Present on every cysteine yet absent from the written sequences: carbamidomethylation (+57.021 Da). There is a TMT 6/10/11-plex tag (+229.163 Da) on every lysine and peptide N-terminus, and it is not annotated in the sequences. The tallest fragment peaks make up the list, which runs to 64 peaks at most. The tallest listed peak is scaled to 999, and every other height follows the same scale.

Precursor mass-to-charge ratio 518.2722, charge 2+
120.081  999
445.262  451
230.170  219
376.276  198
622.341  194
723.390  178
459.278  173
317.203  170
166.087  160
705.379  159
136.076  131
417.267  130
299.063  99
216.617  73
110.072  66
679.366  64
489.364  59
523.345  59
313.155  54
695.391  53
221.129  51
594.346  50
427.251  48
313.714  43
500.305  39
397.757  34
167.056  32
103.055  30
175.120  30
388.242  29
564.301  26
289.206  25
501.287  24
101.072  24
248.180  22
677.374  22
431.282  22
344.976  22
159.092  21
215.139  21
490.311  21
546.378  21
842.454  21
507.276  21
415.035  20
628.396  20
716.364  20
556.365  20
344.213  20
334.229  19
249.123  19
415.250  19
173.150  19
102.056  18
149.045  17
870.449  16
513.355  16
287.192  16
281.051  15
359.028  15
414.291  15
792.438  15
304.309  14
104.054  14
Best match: GTAYTFF
Confidence: firm
Share of listed intensity explained: 53%
Observed mass: 1034.530 Da
Peptide ends: one end was not made by the enzyme
Order taken from the database: none
What each peak is:
- 120.081: Imm-F
- 230.170: whole tag
- 622.341: b4
- 723.390: b5
- 459.278: b3
- 166.087: y1
- 705.379: b5-H2O
- 136.076: Imm-Y
- 313.155: y2
- 695.391: a5
- 221.129: TF-CO internal
- 594.346: a4
- 388.242: b2
- 431.282: a3
- 249.123: TF internal
- 870.449: b6
- 287.192: b1

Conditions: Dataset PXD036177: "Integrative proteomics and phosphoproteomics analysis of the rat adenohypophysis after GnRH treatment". The sample originates from Rattus norvegicus. The sample: material: adenohypophysis; multiplexed conditions: negative control and GnRH (gonadorelin) treated. Proteolysis: trypsin. The measurements used Q Exactive HF as the mass spectrometer and HCD for fragmentation.